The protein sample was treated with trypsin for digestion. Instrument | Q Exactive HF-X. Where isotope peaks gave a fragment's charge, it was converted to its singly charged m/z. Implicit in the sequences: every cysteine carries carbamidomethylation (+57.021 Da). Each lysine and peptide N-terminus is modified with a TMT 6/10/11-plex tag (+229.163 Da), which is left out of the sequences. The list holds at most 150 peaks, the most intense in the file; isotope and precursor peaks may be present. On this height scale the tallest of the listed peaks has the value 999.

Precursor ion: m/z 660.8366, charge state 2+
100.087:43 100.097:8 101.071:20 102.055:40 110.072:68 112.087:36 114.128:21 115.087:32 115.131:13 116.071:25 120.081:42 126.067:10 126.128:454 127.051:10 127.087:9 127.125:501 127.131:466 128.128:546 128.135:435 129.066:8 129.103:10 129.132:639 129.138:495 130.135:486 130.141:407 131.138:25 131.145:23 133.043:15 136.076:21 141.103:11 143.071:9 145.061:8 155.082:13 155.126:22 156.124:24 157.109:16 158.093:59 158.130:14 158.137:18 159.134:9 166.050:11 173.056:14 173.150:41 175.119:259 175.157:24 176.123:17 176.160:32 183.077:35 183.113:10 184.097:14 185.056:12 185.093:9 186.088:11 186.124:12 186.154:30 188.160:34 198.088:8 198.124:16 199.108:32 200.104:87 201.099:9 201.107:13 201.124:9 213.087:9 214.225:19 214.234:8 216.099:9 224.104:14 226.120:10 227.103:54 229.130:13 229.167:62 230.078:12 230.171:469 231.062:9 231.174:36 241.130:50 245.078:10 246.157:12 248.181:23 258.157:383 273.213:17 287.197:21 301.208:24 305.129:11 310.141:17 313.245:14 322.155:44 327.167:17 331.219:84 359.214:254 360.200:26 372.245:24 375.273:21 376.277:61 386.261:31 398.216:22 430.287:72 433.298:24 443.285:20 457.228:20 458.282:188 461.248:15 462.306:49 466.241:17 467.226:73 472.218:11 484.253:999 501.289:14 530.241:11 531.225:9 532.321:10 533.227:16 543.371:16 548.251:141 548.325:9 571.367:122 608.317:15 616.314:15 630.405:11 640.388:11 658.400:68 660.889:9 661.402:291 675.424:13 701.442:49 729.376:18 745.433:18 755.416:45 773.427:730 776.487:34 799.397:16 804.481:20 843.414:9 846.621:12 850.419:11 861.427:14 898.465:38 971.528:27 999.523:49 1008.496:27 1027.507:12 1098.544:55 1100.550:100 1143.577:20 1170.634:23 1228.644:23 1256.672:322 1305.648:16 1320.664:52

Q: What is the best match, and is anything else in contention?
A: EVLSDPEM[+15.9949]R
Estimated confidence: 99%
Other candidates: nothing close

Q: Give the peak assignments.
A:
y1 175.12
y2 322.16
y4 548.25
b1 359.21
b2 458.28
b3 571.37
b4 658.40
b5 773.43
b7 999.52
y1-H2O 157.11
y1-NH3 158.09
y2-CH4SO 258.16
y2-NH3 305.13
y4-CH4SO 484.25
y4-H2O 530.24
y4-NH3 531.23
y7-CH4SO 799.40
y8-CH4SO 898.47
b4-H2O 640.39
b5-H2O 755.42
a1 331.22
a2 430.29
a3 543.37
a4 630.41
a5 745.43
a7 971.53
parent 1320.66
imm E 102.06
imm R-NH3 112.09
tag ion 230.17
reporter ion 126.13
reporter ion 127.13
reporter ion 127.13
reporter ion 128.13
reporter ion 128.14
reporter ion 129.13
reporter ion 129.14
reporter ion 130.14
reporter ion 130.14
reporter ion 131.14
reporter ion 131.15
y1 M+1 176.12
tag ion M+1 231.17

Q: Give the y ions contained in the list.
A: y1, y2 and y4.